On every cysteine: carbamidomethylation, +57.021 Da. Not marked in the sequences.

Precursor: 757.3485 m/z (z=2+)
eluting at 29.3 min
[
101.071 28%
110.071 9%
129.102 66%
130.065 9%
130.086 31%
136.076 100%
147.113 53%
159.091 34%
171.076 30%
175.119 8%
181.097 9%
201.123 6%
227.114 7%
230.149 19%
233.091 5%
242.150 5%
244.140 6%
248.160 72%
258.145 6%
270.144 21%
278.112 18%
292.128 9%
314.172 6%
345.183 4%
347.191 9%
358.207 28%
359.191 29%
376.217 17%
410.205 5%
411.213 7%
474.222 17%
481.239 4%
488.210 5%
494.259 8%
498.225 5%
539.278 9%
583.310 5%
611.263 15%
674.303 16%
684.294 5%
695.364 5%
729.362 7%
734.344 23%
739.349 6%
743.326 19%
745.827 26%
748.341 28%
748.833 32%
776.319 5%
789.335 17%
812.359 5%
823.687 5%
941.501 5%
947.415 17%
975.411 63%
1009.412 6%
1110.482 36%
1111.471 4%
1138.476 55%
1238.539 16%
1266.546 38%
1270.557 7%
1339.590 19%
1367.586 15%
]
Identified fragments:
mz,ion
101.071,immonium Q
129.102,y1-H2O+
130.086,y1-NH3+
136.076,immonium Y
147.113,y1+
159.091,immonium W
227.114,b2-NH3+
230.149,y2-H2O+
244.140,b2+
248.160,y2+
292.128,internal YQ
345.183,b3+
358.207,y3-H2O+
359.191,y3-NH3+
376.217,y3+
474.222,b4+
488.210,b8++
539.278,y4+
674.303,b6+
684.294,b11++
748.341,precursor-H2O++
748.833,precursor-NH3++
789.335,b7+
947.415,a8+
975.411,b8+
1110.482,a9+
1138.476,b9+
1238.539,a10+
1266.546,b10+
1270.557,y10+
1339.590,a11+
1367.586,b11+
Hits:
  SRTEAES[Formyl]WYQTK: 90%
Elemental formula: C65H96N18O24
Monoisotopic mass: 1512.6845 Da
Precursor error: -1.3 ppm
Backbone bonds with an ion: 9 of 11
Neutral mass: 1512.682 Da
Stretches of unproven order: S1-R2, A5-E6

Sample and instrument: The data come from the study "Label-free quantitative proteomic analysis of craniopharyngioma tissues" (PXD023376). Source species: Homo sapiens. The sample: material: tumor tissue; clinical group: adamantinomatous craniopharyngioma. The protease here was trypsin. Acquisition: HCD on Q Exactive Plus.